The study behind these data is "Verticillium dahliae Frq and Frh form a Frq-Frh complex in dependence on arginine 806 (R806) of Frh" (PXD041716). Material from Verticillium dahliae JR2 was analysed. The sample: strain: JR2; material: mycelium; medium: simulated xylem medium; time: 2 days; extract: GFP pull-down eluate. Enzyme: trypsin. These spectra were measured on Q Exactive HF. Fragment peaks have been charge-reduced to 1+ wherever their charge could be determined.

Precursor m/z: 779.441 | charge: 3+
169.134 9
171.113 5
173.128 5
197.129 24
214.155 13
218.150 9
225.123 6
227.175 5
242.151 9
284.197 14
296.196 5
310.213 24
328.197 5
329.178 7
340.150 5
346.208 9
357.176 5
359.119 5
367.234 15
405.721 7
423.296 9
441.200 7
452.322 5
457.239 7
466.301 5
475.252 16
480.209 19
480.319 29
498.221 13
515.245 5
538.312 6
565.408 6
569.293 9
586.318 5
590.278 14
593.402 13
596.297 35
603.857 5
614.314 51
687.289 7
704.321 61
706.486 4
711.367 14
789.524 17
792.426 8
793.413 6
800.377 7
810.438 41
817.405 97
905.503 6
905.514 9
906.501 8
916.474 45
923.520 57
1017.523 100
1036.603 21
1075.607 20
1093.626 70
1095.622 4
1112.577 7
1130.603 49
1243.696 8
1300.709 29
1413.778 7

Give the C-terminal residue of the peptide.
Lysine, written K.

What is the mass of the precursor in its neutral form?
By the relation M = (m/z − 1.00728) × 3, M is 2335.301 Da.

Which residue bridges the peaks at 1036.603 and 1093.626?
A gap of 57.023 fits glycine (G), residue mass 57.021.

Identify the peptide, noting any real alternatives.
QLDTGVPVILGILTVLNDEQAK, very high

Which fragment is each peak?
int(VP-CO) (169.13) | int(LG) (171.11) | int(VP) (197.13) | a_2 (214.16) | y_2 (218.15) | b_2-NH3 (225.12) | int(IL) (227.18) | b_2 (242.15) | int(ILG) (284.20) | int(VPV) (296.20) | int(PVI) (310.21) | y_3-H2O (328.20) | a_3 (329.18) | b_3-NH3 (340.15) | y_3 (346.21) | b_3 (357.18) | int(NDE) (359.12) | int(PVIL) (423.30) | b_4-NH3 (441.20) | y_4-H2O (457.24) | y_4 (475.25) | int(PVILG) (480.32) | b_5-NH3 (498.22) | b_5 (515.25) | a_6 (586.32) | y_5 (590.28) | int(PVILGI) (593.40) | b_6 (614.31) | y_6-NH3 (687.29) | y_6 (704.32) | b_7 (711.37) | b_8-H2O (792.43) | b_8-NH3 (793.41) | y_7-NH3 (800.38) | b_8 (810.44) | y_7 (817.41) | b_9-H2O (905.51) | b_9-NH3 (906.50) | y_8 (916.47) | b_9 (923.52) | y_9 (1017.52) | b_10 (1036.60) | b_11-H2O (1075.61) | b_11 (1093.63) | y_21-H2O 2+ (1095.62) | y_10 (1130.60) | y_11 (1243.70) | y_12 (1300.71)

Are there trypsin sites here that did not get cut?
There are none.

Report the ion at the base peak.
Ion y_9 is the peak at m/z 1017.523: the last 9 residues (TVLNDEQAK), charge 1+.

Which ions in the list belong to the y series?
y2, y3, y4, y5, y6, y7, y8, y9, y10, y11 and y12.